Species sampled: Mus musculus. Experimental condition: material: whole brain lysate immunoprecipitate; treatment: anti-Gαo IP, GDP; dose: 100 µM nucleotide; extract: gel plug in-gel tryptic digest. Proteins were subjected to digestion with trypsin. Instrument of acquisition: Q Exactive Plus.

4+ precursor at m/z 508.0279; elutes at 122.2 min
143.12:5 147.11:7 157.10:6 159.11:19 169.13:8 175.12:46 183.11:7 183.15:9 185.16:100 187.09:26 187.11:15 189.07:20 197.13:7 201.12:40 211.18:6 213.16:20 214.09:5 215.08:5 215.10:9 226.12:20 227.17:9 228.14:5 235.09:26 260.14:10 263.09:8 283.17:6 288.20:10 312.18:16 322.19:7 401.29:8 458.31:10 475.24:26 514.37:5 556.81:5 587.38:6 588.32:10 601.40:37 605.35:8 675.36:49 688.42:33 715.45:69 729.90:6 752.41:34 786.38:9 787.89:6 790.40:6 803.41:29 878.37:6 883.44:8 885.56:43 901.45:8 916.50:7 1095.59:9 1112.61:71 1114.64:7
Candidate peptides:
1) LVGSVDSMKPVLQSLYHR (prob. 99%)
Mods: none; Formula: C90H149N25O26S; Monoisotopic mass: 2028.0826 Da; Error: -0.1 ppm; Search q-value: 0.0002; Protein match: Brefeldin A-inhibited guanine nucleotide-exchange protein 3 (Arfgef3, Q3UGY8); Position in protein: 332-349
Peak annotations:
185.16 a2
1112.61 y9
675.36 y5
175.12 y1
201.12 int(SL)
803.41 y6
475.24 y3
213.16 b2
159.11 int(SV-CO)
312.18 y2
187.11 int(SV)
588.32 y4
260.14 int(MK)
1095.59 b11-H2O
215.10 int(VD)
169.13 int(PV-CO)
183.11 int(SL-H2O)
197.13 int(PV)
916.50 y7
729.90 y12 2+
157.10 int(VG)
556.81 y9 2+
Apparently also in the isolation window: MGINSILLR/2 at m/z 508.80, with b2 189.07, y2 288.20, y3 401.29, y4 514.37, y5 601.40, y6 715.45